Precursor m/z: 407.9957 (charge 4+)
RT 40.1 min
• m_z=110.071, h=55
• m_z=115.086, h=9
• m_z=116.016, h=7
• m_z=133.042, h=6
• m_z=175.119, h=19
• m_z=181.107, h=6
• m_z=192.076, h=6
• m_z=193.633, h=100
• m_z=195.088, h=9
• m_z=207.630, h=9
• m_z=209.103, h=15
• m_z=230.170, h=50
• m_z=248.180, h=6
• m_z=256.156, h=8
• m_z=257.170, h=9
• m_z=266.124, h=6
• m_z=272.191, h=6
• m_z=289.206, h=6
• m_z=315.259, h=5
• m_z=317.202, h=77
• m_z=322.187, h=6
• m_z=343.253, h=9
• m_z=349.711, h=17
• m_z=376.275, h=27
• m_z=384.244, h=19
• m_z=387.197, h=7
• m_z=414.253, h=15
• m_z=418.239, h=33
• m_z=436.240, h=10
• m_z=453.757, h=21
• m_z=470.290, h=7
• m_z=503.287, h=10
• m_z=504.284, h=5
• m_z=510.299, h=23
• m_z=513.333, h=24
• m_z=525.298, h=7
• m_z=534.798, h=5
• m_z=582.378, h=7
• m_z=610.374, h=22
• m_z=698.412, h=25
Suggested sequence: [TMT6plex]-SPPVIAHGQHK[TMT6plex], probability 99%
Chemical formula: C68[13C]8H123N19[15N]2O18
Theoretical neutral mass: 1627.9564 Da
Intensity explained: 64%
Order taken from the database: P3-V4, G8-Q9
Fragment matches: b1 317.20, Imm-H 110.07, cleaved tag 230.17, y5++ 418.24, y1 376.28, y4 698.41, y2 513.33, y7++ 510.30, b4 610.37, y6++ 453.76, y4++ 349.71, int(AH) 209.10, b2 414.25, y2++ 257.17, int(HG) 195.09, a4 582.38, a1 289.21, int(IAH) 322.19, int(QH) 266.12, int(AH-CO) 181.11

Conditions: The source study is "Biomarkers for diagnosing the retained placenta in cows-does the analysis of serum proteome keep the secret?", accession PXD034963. The origin of the sample is Bos taurus. The sample: material: serum; time: 12-24 h after calving; mixed groups: retained placenta and physiologic puerperium samples plus pooled internal standard. The digesting enzyme was trypsin. Instrument of acquisition: Q Exactive.